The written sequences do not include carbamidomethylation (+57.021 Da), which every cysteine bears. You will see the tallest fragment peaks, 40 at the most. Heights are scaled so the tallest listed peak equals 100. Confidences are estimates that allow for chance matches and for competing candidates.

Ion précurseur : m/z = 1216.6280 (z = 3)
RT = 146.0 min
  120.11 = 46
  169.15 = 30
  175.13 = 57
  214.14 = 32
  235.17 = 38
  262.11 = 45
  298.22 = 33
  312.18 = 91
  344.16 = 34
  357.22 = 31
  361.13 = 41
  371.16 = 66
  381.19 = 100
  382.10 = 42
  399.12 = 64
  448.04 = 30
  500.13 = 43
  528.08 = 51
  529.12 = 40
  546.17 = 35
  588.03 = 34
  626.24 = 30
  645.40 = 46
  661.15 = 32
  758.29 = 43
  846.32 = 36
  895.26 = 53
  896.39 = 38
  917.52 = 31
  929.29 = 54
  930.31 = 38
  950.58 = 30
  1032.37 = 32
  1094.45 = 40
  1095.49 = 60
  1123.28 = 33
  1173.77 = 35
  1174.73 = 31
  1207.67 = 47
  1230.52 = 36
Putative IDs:
1. [Gln->pyro-Glu]-QEASFDGQTLELTGTEFTLLYLLAQHLGQVVSR (prob. 99%)
Mods: cyclisation to pyroglutamate on the N-terminus
Formula: C164H255N41O53
Mass error: +2.8 ppm
Cleavages seen: 15 of 32
Precursor neutral mass: 3646.862 Da
Order not shown by the fragments: Q1-A3, G7-Q8, T9-E11, G14-L22, L23-Q25, G28-V30
Ions assigned: 120.11 Imm-F, 175.13 y1, 262.11 y2, 312.18 b3, 361.13 y3, 399.12 b4, 546.17 b5, 645.40 y6, 661.15 b6, 758.29 y7, 846.32 b8, 895.26 y8, 896.39 y8 M+1, 1094.45 y10 or y19(2+), 1123.28 y20(2+), 1173.77 y21(2+), 1207.67 y11, 1230.52 y22(2+)

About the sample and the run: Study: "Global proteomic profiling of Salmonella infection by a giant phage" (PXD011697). Sample organism: Salmonella phage SPN3US. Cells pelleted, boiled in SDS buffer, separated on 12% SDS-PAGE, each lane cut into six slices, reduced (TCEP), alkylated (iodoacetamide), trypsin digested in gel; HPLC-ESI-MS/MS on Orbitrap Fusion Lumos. The sample: material: cells; medium: M9CA medium with glucose. Digest: trypsin. The spectra were recorded on Orbitrap Fusion Lumos. Fragment m/z values are accurate only to about 0.5.